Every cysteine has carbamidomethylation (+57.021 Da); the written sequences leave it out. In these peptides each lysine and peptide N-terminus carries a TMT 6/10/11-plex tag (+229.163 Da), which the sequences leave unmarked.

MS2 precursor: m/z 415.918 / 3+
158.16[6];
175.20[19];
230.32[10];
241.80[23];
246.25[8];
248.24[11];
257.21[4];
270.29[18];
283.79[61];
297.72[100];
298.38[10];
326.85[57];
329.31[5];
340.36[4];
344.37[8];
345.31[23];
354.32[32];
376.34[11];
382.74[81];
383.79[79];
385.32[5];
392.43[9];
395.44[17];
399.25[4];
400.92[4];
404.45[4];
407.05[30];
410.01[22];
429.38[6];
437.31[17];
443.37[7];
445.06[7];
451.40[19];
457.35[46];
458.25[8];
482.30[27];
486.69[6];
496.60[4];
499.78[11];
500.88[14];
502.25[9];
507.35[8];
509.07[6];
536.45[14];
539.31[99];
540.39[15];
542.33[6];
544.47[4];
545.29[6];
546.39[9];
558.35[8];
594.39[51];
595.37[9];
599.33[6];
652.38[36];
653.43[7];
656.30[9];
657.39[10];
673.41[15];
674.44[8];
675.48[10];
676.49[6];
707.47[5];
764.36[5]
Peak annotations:
y1: 175.20
y2: 246.25
y3: 345.31
y4: 482.30
y4^2: 241.80
y5: 539.31
y5^2: 270.29
y6: 652.38
y6^2: 326.85
y7^2: 395.44
b1: 344.37
b2: 457.35
b3: 594.39
b3^2: 297.72
b4: 707.47
b4^2: 354.32
b5: 764.36
b5^2: 382.74
b6^2: 451.40
b7^2: 500.88
b8^2: 536.45
y1-17: 158.16
a2: 429.38
precursor-18^3: 410.01
b2 M+1: 458.25
y5 M+1: 540.39
b3 M+1: 595.37
y6 M+1: 653.43
Candidate: NLHLGHVAR - 0.99
Modifications: only the fixed ones
Intensity explained: 65%
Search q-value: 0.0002
Protein match: ATP-dependent RNA helicase (PAPYR_5797, A0ABQ8UGN2)
Position in protein: 823-831
Species: Paratrimastix pyriformis
Residues the ladder does not order: none

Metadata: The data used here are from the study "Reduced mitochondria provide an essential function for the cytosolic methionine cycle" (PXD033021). Sample from Paratrimastix pyriformis. Recorded for this sample: material: cells; tmt channels: differential centrifugation subcellular fractions (LOPIT). Enzyme: trypsin. Instrument: Orbitrap Fusion (fragmentation by CID). Fragment masses are of low resolution, good to about 0.5 m/z.